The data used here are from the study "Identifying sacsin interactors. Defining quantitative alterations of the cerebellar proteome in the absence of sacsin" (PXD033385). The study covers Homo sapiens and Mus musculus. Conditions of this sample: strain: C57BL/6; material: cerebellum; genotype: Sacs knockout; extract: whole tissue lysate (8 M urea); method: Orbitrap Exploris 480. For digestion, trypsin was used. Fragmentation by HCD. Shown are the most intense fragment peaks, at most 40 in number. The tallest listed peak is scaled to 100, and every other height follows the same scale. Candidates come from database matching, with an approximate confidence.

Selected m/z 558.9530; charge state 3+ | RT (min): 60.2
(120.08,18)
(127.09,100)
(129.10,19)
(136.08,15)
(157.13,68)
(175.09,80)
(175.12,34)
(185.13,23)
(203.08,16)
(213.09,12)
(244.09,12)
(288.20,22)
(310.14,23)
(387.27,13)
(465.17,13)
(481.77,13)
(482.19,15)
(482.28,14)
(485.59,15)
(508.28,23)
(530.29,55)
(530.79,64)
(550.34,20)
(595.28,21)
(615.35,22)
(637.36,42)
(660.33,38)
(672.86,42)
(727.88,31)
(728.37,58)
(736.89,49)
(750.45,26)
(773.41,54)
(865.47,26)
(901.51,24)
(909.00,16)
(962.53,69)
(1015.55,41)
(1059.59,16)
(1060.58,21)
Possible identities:
1) AMQDTINKLENELR (99%)
Mods: none | Formula: C69H119N21O25S | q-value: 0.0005 | Specificity: one end was not made by the enzyme | Order not fixed by the main ion series: A1-M2, T5-I6, E10-E12
Assignments:
mz,ion
175.12,y1
288.20,y2
660.33,y5
773.41,y6
901.51,y7
1015.55,y8
508.28,y8++
615.35,y10++
672.86,y11++
736.89,y12++
203.08,b2
727.88,y12-H2O++
728.37,y12-NH3++
175.09,a2
244.09,internal QD